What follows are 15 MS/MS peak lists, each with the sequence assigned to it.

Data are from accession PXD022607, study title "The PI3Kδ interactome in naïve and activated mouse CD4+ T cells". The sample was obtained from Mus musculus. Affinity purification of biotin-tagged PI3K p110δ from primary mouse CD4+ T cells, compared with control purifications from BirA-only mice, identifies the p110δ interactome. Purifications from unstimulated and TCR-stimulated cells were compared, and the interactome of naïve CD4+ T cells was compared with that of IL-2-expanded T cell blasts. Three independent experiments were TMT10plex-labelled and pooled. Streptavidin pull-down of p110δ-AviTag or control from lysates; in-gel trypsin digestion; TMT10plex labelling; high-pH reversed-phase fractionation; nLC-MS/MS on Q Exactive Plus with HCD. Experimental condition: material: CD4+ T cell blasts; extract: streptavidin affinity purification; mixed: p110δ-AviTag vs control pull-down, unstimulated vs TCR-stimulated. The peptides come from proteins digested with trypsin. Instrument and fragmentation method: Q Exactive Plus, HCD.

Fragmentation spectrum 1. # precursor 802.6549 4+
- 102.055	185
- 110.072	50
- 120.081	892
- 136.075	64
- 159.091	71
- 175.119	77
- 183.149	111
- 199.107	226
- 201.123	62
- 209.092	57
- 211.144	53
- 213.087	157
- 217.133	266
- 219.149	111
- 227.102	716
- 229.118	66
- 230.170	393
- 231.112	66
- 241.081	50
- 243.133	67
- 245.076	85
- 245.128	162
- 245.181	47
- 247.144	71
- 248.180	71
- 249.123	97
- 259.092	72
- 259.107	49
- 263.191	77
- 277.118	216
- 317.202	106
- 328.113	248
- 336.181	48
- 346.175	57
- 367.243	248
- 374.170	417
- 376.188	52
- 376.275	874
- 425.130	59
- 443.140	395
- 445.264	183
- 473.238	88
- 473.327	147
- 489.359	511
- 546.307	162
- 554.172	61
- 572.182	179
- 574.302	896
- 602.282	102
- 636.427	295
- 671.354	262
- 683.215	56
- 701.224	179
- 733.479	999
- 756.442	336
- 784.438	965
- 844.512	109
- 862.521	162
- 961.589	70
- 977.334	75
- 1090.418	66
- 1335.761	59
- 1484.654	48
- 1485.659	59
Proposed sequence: (+229.16)-SQEPLPDDDEEFELPEFVEPFLK(+229.16) (99%)
Peak assignments: 376.275: y1 | 489.359: y2 | 245.181: y2^2 | 636.427: y3 | 733.479: y4 | 367.243: y4^2 | 862.521: y5 | 961.589: y6 | 317.202: b1 | 445.264: b2 | 574.302: b3 | 671.354: b4 | 784.438: b5 | 1484.654: b11 | 844.512: y5-18 | 546.307: a3 | 756.442: a5 | 183.149: internal-PL-28 | 199.107: internal-EP-28 | 201.123: internal-VE-28 | 209.092: internal-EP-18 | 211.144: internal-PL | 213.087: internal-PD | 217.133: internal-PF-28 | 219.149: internal-FV-28 | 227.102: internal-EP | 229.118: internal-VE | 241.081: internal-EE-18 | 243.133: internal-EL | 245.076: internal-DE | 245.128: internal-PF | 247.144: internal-FV | 249.123: internal-EF-28 | 259.092: internal-EE | 259.107: internal-EF-18 | 277.118: internal-EF | 328.113: internal-PDD | 374.170: internal-PEF | 376.188: internal-EFV | 443.140: internal-PDDD | 473.238: internal-PEFV | 572.182: internal-PDDDE | 602.282: internal-PEFVE | 701.224: internal-PDDDEE | 102.055: Imm-E | 120.081: Imm-F | 230.170: cleaved tag | 1485.659: b11 iso1

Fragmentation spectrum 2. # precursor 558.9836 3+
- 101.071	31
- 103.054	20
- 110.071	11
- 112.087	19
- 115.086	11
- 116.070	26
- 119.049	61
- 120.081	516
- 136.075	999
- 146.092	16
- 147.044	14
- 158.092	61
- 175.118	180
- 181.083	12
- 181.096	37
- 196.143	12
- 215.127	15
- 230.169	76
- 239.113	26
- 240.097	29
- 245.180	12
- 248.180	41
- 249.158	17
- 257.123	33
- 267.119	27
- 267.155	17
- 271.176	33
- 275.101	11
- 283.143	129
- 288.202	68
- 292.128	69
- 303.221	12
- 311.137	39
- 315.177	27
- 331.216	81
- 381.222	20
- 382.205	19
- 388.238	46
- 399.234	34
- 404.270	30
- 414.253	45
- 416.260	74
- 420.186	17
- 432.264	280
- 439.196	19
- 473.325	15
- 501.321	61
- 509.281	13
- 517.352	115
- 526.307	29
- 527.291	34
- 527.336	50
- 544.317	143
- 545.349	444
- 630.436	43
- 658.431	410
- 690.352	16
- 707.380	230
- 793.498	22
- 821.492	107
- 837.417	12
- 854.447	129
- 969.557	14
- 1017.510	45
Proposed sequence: (+229.16)-TTLLYFYQQLR (99%)
Peak assignments: 175.118: y1 | 288.202: y2 | 416.260: y3 | 544.317: y4 | 707.380: y5 | 854.447: y6 | 1017.510: y7 | 331.216: b1 | 432.264: b2 | 545.349: b3 | 658.431: b4 | 821.492: b5 | 158.092: y1-17 | 271.176: y2-17 | 399.234: y3-17 | 526.307: y4-18 | 527.291: y4-17 | 690.352: y5-17 | 837.417: y6-17 | 414.253: b2-18 | 527.336: b3-18 | 303.221: a1 | 404.270: a2 | 517.352: a3 | 630.436: a4 | 793.498: a5 | 257.123: internal-QQ | 283.143: internal-YF-28 | 292.128: internal-YQ | 311.137: internal-YF | 420.186: internal-YQQ | 439.196: internal-FYQ | 101.071: Imm-Q | 112.087: Imm-R-17 | 120.081: Imm-F | 136.075: Imm-Y | 230.169: cleaved tag

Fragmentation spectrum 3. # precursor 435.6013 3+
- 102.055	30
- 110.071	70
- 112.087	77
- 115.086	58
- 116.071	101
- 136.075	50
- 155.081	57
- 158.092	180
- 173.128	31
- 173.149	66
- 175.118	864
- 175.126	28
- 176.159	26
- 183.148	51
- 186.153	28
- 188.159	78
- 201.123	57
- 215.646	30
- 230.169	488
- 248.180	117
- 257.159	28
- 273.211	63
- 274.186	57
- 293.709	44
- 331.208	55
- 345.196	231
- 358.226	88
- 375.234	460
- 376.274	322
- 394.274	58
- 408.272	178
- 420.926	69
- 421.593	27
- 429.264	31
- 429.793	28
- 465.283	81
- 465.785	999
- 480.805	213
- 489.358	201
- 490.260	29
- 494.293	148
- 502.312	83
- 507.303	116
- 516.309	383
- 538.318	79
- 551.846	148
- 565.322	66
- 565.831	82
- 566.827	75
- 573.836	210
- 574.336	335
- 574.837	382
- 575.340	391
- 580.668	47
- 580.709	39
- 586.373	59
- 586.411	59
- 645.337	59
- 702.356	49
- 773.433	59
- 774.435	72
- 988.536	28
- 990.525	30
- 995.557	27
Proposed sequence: (+229.16)-DIK(+229.16)DTVR (99%)
Peak assignments: 175.118: y1 | 274.186: y2 | 375.234: y3 | 490.260: y4 | 480.805: y6^2 | 345.196: b1 | 408.272: b3^2 | 465.785: b4^2 | 516.309: b5^2 | 158.092: y1-17 | 257.159: y2-17 | 507.303: b5-18^2 | 173.128: internal-TV-28 | 201.123: internal-TV | 574.336: internal-K(+229.16)DT | 586.373: internal-IK(+229.16)D | 112.087: Imm-R-17 | 230.169: cleaved tag

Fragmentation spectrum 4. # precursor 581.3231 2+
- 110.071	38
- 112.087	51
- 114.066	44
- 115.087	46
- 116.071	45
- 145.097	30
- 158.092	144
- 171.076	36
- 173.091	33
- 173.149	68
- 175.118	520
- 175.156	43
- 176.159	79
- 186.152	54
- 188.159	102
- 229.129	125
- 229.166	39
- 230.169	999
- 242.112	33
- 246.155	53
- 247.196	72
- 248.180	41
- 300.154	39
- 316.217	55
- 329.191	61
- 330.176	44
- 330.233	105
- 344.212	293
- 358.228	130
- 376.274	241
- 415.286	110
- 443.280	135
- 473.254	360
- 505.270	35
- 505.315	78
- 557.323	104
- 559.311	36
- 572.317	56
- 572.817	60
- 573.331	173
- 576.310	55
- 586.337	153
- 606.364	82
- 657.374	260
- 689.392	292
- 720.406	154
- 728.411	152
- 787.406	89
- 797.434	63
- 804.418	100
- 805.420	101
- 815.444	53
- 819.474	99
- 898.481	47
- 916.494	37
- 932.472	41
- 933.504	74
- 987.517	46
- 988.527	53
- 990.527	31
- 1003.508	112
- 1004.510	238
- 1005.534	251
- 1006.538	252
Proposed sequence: (+229.16)-QDLAASTAR (99%)
Peak assignments: 175.118: y1 | 246.155: y2 | 505.270: y5 | 576.310: y6 | 689.392: y7 | 804.418: y8 | 358.228: b1 | 473.254: b2 | 586.337: b3 | 657.374: b4 | 728.411: b5 | 815.444: b6 | 916.494: b7 | 158.092: y1-17 | 229.129: y2-17 | 329.191: y3-18 | 330.176: y3-17 | 797.434: b6-18 | 898.481: b7-18 | 330.233: a1 | 572.317: prec-18^2 | 300.154: internal-DLA | 112.087: Imm-R-17 | 230.169: cleaved tag | 572.817: prec-18^2 iso1 | 805.420: y8 iso1

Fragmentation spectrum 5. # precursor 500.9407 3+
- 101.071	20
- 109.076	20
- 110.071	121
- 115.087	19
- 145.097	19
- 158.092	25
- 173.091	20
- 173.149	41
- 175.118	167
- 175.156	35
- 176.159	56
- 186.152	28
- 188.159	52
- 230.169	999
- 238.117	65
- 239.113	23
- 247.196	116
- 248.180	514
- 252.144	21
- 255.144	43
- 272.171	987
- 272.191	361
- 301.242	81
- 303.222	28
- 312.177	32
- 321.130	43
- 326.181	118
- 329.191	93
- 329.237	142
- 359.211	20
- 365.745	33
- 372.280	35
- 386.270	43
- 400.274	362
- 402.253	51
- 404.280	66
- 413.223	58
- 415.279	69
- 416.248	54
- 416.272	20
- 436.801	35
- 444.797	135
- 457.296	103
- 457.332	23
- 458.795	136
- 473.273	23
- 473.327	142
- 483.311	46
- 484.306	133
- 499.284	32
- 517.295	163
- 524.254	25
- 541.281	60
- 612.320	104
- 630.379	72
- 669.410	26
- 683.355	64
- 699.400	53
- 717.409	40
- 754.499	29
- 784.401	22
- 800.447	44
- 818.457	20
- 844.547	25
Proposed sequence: (+229.16)-WTLSTAAQTHR (99%)
Peak assignments: 175.118: y1 | 312.177: y2 | 413.223: y3 | 541.281: y4 | 612.320: y5 | 683.355: y6 | 784.401: y7 | 416.248: b1 | 517.295: b2 | 630.379: b3 | 717.409: b4 | 818.457: b5 | 158.092: y1-17 | 524.254: y4-17 | 499.284: b2-18 | 699.400: b4-18 | 800.447: b5-18 | 101.071: Imm-Q | 110.071: Imm-H | 230.169: cleaved tag

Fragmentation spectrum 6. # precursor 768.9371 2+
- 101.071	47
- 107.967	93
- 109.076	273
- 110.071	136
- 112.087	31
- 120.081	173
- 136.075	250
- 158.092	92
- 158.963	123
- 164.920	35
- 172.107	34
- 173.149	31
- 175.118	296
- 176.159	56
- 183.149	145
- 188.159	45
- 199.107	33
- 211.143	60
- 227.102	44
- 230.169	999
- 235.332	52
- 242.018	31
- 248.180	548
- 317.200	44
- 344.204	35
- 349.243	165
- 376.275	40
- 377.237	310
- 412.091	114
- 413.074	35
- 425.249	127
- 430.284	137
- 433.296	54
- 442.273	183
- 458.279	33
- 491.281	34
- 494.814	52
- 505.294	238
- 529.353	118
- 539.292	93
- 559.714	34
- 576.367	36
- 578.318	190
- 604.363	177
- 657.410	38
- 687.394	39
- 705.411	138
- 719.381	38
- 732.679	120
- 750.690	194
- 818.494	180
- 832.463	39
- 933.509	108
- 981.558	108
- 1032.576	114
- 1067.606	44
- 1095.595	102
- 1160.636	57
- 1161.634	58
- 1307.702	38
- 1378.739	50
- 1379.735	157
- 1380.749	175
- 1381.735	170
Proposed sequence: (+229.16)-FQVTLYNPLGR (99%)
Peak assignments: 175.118: y1 | 442.273: y4 | 719.381: y6 | 832.463: y7 | 933.509: y8 | 1032.576: y9 | 1160.636: y10 | 377.237: b1 | 505.294: b2 | 604.363: b3 | 705.411: b4 | 818.494: b5 | 981.558: b6 | 1095.595: b7 | 158.092: y1-17 | 425.249: y4-17 | 539.292: y5-17 | 687.394: b4-18 | 349.243: a1 | 576.367: a3 | 1067.606: a7 | 101.071: Imm-Q | 112.087: Imm-R-17 | 120.081: Imm-F | 136.075: Imm-Y | 230.169: cleaved tag | 1161.634: y10 iso1

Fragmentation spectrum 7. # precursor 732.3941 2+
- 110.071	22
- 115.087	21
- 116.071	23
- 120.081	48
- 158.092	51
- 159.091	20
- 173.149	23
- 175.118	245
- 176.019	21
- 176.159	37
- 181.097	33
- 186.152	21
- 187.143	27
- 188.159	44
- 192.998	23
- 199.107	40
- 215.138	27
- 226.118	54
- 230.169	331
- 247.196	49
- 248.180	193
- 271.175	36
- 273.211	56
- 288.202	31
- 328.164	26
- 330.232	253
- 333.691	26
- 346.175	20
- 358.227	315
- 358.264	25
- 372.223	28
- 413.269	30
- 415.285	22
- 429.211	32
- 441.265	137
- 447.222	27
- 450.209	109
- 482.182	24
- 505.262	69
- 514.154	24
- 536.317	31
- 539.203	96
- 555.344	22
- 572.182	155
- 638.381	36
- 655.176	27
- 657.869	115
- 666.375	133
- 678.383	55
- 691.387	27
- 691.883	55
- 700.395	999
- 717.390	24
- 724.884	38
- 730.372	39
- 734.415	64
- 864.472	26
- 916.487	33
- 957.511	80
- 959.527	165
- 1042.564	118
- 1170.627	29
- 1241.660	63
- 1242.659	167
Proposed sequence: (+229.16)-QM(+15.99)PQPTFTLR (99%)
Peak assignments: 175.118: y1 | 288.202: y2 | 536.317: y4 | 734.415: y6 | 959.527: y8 | 358.227: b1 | 505.262: b2 | 730.372: b4 | 158.092: y1-17 | 271.175: y2-17 | 372.223: y3-17 | 717.390: y6-17 | 1042.564: y9-64 | 441.265: b2-64 | 666.375: b4-64 | 864.472: b6-64 | 330.232: a1 | 700.395: prec-64^2 | 328.164: internal-PTF-18 | 346.175: internal-PTF | 447.222: internal-PTFT | 120.081: Imm-F | 230.169: cleaved tag

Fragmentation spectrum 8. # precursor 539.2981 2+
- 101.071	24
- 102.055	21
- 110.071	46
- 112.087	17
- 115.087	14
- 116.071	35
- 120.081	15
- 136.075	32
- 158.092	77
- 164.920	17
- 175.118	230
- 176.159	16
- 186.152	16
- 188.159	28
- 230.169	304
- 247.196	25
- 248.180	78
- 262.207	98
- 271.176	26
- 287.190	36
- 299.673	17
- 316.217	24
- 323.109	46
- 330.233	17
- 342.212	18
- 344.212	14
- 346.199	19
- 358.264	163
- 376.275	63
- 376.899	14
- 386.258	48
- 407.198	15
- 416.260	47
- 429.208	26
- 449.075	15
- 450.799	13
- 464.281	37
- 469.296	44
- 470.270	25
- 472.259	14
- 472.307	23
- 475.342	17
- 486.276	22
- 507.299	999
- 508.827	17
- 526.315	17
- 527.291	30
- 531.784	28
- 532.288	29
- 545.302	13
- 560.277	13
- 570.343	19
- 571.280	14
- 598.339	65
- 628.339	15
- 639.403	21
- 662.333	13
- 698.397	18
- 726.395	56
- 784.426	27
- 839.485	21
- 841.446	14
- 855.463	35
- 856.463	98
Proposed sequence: (+229.16)-GVM(+15.99)EQLR (98%)
Peak assignments: 175.118: y1 | 416.260: y3 | 545.302: y4 | 287.190: b1 | 386.258: b2 | 662.333: b4 | 158.092: y1-17 | 271.176: y2-17 | 527.291: y4-18 | 628.339: y5-64 | 469.296: b3-64 | 598.339: b4-64 | 726.395: b5-64 | 358.264: a2 | 507.299: prec-64^2 | 101.071: Imm-Q | 102.055: Imm-E | 112.087: Imm-R-17 | 230.169: cleaved tag

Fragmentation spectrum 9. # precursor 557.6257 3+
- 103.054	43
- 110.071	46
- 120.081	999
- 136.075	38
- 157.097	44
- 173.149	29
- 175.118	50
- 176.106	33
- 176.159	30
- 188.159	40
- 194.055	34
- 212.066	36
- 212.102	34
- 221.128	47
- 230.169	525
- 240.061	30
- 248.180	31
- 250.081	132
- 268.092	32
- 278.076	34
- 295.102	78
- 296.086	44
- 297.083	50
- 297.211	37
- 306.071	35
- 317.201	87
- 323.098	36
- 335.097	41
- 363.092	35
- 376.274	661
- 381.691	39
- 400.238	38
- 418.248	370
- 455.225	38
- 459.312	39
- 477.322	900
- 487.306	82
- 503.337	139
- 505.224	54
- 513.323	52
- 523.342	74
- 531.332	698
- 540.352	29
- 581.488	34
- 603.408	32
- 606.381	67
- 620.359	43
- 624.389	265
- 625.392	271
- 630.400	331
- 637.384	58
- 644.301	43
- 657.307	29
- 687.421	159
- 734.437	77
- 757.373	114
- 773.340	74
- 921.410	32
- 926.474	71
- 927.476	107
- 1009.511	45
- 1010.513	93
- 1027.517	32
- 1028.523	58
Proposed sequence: (+229.16)-C(+57.02)DREFPNFK(+229.16) (99%)
Peak assignments: 376.274: y1 | 523.342: y2 | 637.384: y3 | 734.437: y4 | 505.224: b2 | 620.359: y3-17 | 644.301: b3-17 | 773.340: b4-17 | 120.081: Imm-F | 230.169: cleaved tag

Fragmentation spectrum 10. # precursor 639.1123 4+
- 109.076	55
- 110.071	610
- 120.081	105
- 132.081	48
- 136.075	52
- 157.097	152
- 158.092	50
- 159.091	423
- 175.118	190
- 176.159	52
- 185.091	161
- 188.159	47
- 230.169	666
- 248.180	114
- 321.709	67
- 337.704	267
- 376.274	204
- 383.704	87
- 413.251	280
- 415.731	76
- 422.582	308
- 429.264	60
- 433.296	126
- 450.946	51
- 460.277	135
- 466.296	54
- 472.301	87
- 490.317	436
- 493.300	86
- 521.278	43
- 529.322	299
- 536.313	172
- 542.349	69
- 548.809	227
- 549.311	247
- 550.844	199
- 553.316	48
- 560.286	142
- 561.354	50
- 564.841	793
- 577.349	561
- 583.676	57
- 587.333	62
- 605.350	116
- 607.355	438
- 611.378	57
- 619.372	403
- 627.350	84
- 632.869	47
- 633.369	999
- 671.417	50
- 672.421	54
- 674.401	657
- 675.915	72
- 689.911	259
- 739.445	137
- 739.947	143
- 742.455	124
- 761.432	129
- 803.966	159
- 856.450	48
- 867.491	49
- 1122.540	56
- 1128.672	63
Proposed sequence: (+229.16)-NIK(+229.16)ENAHIVEWSPSGGK(+229.16) (99%)
Peak assignments: 376.274: y1 | 433.296: y2 | 490.317: y3 | 577.349: y4 | 674.401: y5 | 337.704: y5^2 | 761.432: y6 | 472.301: b4^2 | 529.322: b5^2 | 1128.672: b6 | 564.841: b6^2 | 633.369: b7^2 | 422.582: b7^3 | 689.911: b8^2 | 460.277: b8^3 | 739.445: b9^2 | 493.300: b9^3 | 803.966: b10^2 | 536.313: b10^3 | 627.350: b12^3 | 157.097: internal-SP-28 | 185.091: internal-SP | 110.071: Imm-H | 159.091: Imm-W | 230.169: cleaved tag | 739.947: b9^2 iso1

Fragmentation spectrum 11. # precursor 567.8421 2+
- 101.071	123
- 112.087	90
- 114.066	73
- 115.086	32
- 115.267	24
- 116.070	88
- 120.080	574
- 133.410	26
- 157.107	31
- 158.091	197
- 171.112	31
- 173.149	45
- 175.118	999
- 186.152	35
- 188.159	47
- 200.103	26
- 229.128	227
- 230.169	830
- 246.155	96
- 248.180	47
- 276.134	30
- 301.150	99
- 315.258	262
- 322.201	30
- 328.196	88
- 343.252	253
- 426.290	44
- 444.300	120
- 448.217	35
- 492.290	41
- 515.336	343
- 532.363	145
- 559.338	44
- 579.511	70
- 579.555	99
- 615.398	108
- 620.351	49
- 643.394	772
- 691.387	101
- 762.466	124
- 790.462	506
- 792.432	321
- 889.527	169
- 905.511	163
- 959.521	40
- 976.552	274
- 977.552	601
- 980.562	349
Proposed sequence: (+229.16)-LTAQFVAR (99%)
Peak assignments: 175.118: y1 | 246.155: y2 | 492.290: y4 | 620.351: y5 | 691.387: y6 | 792.432: y7 | 343.252: b1 | 444.300: b2 | 515.336: b3 | 643.394: b4 | 790.462: b5 | 889.527: b6 | 157.107: y1-18 | 158.091: y1-17 | 229.128: y2-17 | 328.196: y3-17 | 426.290: b2-18 | 315.258: a1 | 615.398: a4 | 762.466: a5 | 171.112: internal-VA | 200.103: internal-AQ | 276.134: internal-QF | 301.150: internal-TAQ | 448.217: internal-TAQF | 101.071: Imm-Q | 112.087: Imm-R-17 | 120.080: Imm-F | 230.169: cleaved tag

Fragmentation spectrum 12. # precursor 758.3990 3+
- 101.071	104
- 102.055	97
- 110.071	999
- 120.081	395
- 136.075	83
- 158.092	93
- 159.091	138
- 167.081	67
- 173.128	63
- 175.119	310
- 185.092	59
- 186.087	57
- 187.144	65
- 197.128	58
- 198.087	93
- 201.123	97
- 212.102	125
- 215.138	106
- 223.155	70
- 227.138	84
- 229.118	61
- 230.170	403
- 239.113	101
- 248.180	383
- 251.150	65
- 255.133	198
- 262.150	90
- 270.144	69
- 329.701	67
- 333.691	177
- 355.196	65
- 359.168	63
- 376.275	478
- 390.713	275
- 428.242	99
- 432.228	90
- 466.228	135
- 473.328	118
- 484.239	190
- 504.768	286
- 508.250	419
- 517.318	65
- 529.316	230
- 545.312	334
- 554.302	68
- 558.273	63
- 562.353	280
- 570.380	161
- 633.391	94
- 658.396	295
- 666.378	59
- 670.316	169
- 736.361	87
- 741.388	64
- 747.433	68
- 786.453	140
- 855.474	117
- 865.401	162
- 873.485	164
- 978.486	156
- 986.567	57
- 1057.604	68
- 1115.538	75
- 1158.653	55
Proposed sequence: (+229.16)-DSLIQSLATHLELDGFER (99%)
Peak assignments: 175.119: y1 | 508.250: y4 | 736.361: y6 | 865.401: y7 | 978.486: y8 | 1115.538: y9 | 558.273: y9^2 | 432.228: b2 | 545.312: b3 | 658.396: b4 | 786.453: b5 | 873.485: b6 | 986.567: b7 | 1057.604: b8 | 1158.653: b9 | 158.092: y1-17 | 855.474: b6-18 | 517.318: a3 | 173.128: internal-SL-28 | 201.123: internal-SL | 223.155: internal-HL-28 | 229.118: internal-LD | 239.113: internal-TH | 251.150: internal-HL | 101.071: Imm-Q | 102.055: Imm-E | 110.071: Imm-H | 120.081: Imm-F | 230.170: cleaved tag

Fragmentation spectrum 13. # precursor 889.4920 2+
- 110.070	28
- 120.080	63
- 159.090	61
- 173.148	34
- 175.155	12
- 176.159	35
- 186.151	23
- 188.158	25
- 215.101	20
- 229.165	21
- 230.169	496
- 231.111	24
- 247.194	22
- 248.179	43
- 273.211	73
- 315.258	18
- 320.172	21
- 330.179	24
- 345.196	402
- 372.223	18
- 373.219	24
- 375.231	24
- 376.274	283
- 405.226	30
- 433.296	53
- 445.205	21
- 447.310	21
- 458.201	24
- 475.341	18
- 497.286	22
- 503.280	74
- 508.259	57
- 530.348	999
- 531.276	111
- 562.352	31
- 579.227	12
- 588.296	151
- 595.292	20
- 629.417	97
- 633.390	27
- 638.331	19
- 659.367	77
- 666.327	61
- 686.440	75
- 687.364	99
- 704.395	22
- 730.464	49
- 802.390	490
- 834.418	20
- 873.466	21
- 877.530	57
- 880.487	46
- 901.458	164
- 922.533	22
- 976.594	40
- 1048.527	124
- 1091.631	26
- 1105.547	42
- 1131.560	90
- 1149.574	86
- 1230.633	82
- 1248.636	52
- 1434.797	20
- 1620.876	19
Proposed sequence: (+229.16)-DWGVDVFTVPGK(+229.16) (99%)
Peak assignments: 376.274: y1 | 433.296: y2 | 530.348: y3 | 629.417: y4 | 730.464: y5 | 877.530: y6 | 976.594: y7 | 1091.631: y8 | 345.196: b1 | 531.276: b2 | 588.296: b3 | 687.364: b4 | 802.390: b5 | 901.458: b6 | 1048.527: b7 | 1149.574: b8 | 1248.636: b9 | 1131.560: b8-18 | 1230.633: b9-18 | 503.280: a2 | 659.367: a4 | 873.466: a6 | 880.487: prec-18^2 | 215.101: internal-VD | 458.201: internal-WGVD | 120.080: Imm-F | 159.090: Imm-W | 230.169: cleaved tag

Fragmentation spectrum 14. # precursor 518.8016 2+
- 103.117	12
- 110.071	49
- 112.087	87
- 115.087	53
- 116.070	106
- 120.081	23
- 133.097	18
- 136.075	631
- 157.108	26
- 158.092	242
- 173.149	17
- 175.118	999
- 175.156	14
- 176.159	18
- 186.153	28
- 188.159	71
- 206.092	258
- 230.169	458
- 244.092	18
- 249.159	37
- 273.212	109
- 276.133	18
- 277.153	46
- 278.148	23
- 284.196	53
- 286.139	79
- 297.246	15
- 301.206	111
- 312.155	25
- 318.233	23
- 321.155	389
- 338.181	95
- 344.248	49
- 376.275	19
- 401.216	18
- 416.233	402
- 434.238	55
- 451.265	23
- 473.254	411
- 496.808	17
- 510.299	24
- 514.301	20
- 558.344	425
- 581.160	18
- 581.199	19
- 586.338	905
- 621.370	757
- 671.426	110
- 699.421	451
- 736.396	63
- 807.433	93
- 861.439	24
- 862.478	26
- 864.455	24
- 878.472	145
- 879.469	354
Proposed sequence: (+229.16)-ADGLIYR (99%)
Peak assignments: 175.118: y1 | 338.181: y2 | 451.265: y3 | 621.370: y5 | 736.396: y6 | 301.206: b1 | 416.233: b2 | 473.254: b3 | 586.338: b4 | 699.421: b5 | 862.478: b6 | 157.108: y1-18 | 158.092: y1-17 | 321.155: y2-17 | 434.238: y3-17 | 273.212: a1 | 558.344: a4 | 671.426: a5 | 249.159: internal-IY-28 | 277.153: internal-IY | 284.196: internal-GLI | 286.139: internal-DGL | 112.087: Imm-R-17 | 136.075: Imm-Y | 230.169: cleaved tag

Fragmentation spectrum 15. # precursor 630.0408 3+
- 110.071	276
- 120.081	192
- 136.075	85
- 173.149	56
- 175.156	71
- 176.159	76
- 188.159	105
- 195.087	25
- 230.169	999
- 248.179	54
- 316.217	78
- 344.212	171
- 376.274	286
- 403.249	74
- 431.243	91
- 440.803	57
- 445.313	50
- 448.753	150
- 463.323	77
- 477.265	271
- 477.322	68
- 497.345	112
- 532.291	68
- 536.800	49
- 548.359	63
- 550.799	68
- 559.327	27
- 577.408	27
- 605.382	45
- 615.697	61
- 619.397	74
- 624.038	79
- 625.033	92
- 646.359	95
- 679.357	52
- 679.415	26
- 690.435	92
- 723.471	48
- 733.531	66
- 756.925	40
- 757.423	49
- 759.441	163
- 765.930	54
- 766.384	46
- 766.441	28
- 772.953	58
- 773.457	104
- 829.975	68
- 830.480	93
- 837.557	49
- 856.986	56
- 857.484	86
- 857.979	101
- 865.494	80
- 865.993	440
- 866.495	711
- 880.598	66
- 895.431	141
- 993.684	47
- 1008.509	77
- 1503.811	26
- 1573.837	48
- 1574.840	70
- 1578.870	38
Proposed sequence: (+229.16)-NSTFSELFK(+229.16)K(+229.16) (99%)
Peak assignments: 376.274: y1 | 733.531: y2 | 880.598: y3 | 440.803: y3^2 | 993.684: y4 | 497.345: y4^2 | 605.382: y6^2 | 772.953: y9^2 | 344.212: b1 | 431.243: b2 | 532.291: b3 | 679.357: b4 | 766.384: b5 | 895.431: b6 | 1008.509: b7 | 756.925: b9^2 | 316.217: a1 | 403.249: a2 | 624.038: prec-18^3 | 120.081: Imm-F | 230.169: cleaved tag | 757.423: b9^2 iso1 | 773.457: y9^2 iso1